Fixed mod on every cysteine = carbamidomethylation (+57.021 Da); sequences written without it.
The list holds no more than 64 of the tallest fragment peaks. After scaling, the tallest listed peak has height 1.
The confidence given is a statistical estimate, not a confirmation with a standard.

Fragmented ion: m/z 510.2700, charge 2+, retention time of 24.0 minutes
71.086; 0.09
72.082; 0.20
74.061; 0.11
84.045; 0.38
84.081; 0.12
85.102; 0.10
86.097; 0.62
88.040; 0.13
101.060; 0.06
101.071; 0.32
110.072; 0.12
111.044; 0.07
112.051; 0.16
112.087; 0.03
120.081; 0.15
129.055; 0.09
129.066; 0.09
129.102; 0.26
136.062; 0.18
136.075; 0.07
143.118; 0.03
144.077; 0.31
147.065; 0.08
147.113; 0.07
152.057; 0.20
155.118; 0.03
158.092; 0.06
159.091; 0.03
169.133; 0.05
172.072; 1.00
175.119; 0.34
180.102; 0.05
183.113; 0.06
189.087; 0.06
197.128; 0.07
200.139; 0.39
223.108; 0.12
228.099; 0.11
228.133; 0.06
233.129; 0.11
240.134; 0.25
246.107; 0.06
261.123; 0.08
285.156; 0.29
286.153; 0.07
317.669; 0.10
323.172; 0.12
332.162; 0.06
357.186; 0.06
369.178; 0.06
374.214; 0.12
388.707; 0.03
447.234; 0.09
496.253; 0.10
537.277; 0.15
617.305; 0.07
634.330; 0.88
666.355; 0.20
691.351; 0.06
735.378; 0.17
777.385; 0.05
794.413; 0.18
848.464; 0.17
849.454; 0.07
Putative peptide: (carb)-QLTPYAQR
Est. probability: 90%
Monoisotopic mass: 1018.5196 Da
Share of listed intensity explained: 56%
Bond coverage: 6 of 7
Ion assignments: 74.06 is T immonium; 84.05 is Q-NH3 immonium; 86.10 is L/I immonium; 101.07 is Q immonium; 112.09 is R-NH3 immonium; 136.08 is Y immonium; 144.08 is a1; 158.09 is y1-NH3; 172.07 is b1; 175.12 is y1; 233.13 is internal PY-CO; 261.12 is internal PY; 285.16 is b2; 286.15 is y2-NH3; 317.67 is y5^2; 332.16 is internal PYA; 357.19 is y3-NH3; 369.18 is b3-NH3; 374.21 is y3; 537.28 is y4; 617.31 is y5-NH3; 634.33 is y5; 735.38 is y6; 848.46 is y7

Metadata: Material from Homo sapiens was analysed. Sample details: material: lung tissue; clinical group: lung squamous cell carcinoma tumor; method: label-free LC-MS/MS, Q Exactive, basic reversed-phase fractionation; fraction: bRPLC fraction 05. Proteolytic enzyme: trypsin. The method of fragmentation was HCD.